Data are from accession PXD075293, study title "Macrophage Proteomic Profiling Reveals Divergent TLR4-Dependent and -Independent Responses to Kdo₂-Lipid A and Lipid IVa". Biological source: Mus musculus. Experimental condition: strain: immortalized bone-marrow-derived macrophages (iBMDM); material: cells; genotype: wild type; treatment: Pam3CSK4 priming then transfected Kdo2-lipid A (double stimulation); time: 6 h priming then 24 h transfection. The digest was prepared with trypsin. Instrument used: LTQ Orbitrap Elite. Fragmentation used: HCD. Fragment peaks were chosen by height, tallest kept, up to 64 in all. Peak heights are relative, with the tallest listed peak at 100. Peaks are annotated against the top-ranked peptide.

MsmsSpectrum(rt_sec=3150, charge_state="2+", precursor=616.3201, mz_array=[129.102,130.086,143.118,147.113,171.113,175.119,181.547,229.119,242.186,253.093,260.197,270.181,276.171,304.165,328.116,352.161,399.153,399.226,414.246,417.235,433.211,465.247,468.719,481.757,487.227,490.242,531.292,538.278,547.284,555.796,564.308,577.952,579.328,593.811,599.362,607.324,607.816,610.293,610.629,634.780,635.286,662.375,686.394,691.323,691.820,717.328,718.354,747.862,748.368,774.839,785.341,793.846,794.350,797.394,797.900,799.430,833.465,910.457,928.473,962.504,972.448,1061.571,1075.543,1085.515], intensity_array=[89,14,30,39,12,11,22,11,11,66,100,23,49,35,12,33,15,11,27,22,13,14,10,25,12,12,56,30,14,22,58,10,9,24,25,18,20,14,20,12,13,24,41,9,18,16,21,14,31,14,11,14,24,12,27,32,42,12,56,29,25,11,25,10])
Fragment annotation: y2 = 260.197 | a1 = 129.102 | y8 = 928.473 | a2 = 276.171 | y1 = 147.113 | b2 = 304.165 | y7 = 799.430 | y9 2+ = 538.278 | b8 = 972.448 | y9 = 1075.543 | y6 = 662.375 | precursor-NH3 2+ = 607.816 | precursor-H2O 2+ = 607.324 | y1-NH3 = 130.086 | b3 = 433.211 | y8-H2O = 910.457 | y2-H2O = 242.186 | b9 = 1085.515
Best hit: [Carbamidomethyl]-VFEHSSVELK, 0.85; alternatively something else, 0.15
Mods: carbamidomethylation on the N-terminus
Molecular formula: C55H86N14O18
Calculated monoisotopic mass: 1230.6245 Da
Error: +1.0 ppm
Explained intensity: 38%
Bonds covered: 6 of 9
Source protein: S-formylglutathione hydrolase (Esd, Q9R0P3)
Taxon: Mus musculus
Neutral mass: 1230.626 Da
Residues the ladder does not order: S5-E8